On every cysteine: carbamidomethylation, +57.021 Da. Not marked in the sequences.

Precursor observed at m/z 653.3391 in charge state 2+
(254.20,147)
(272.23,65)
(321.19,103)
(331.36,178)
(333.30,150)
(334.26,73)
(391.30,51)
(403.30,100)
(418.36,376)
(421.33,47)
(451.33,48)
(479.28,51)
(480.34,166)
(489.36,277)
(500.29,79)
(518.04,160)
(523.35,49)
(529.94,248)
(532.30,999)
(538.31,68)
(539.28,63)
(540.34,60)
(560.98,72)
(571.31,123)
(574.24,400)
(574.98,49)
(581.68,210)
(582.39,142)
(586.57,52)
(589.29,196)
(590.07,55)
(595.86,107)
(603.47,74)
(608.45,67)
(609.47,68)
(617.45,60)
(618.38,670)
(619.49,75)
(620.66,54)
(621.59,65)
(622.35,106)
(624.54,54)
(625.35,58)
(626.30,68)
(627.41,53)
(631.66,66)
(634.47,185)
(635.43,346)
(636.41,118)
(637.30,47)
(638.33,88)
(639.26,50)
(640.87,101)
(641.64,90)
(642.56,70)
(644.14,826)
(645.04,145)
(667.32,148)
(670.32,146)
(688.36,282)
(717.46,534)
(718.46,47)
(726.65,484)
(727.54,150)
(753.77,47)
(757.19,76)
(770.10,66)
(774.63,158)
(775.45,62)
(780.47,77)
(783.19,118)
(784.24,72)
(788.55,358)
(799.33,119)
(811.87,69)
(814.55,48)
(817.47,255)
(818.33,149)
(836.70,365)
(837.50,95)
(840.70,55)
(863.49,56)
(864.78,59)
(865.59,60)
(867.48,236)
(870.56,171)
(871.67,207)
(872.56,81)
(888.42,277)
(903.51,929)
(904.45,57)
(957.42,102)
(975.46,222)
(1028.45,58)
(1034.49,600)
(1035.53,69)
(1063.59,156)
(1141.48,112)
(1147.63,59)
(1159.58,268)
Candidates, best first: {"GTIMDAVEASALK": "99%"}
Modifications: none | Elemental formula: C55H96N14O20S | Monoisotopic mass: 1304.6646 Da | Precursor error: -0.7 ppm | Matched intensity: 50% | Backbone bonds with an ion: 10 of 12 | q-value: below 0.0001 | Residues whose order the peaks leave open: G1-T2, A11-L12
Assigned peaks: y9 903.51, precursor-H2O²⁺ 644.14, y6 618.38, y10 1034.49, y7 717.46, y11²⁺ 574.24, y4 418.36, y8 788.55, b7 688.36, b9 888.42, y5 489.36, b12 1159.58, b8 817.47, b10 975.46, b6 589.29, y3 331.36, y10²⁺ 518.04, b8+i 818.33, b3-H2O 254.20, b7-H2O 670.32, b6-H2O 571.31, b8-H2O 799.33, b10-H2O 957.42, b4 403.30, b5-H2O 500.29, y6+i 619.49, y10+i 1035.53, b3 272.23, y11 1147.63, b11-H2O 1028.45, y9+i 904.45, y7+i 718.46

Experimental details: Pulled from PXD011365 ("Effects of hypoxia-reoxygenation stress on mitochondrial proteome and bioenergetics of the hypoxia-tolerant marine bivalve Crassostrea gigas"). The specimen is from Magallana gigas. Recorded for this sample: material: gill mitochondria; extract: phosphoprotein-enriched mitochondrial proteins. Enzyme used for proteolysis: trypsin. MS2 resolution: low (0.5 m/z tolerance).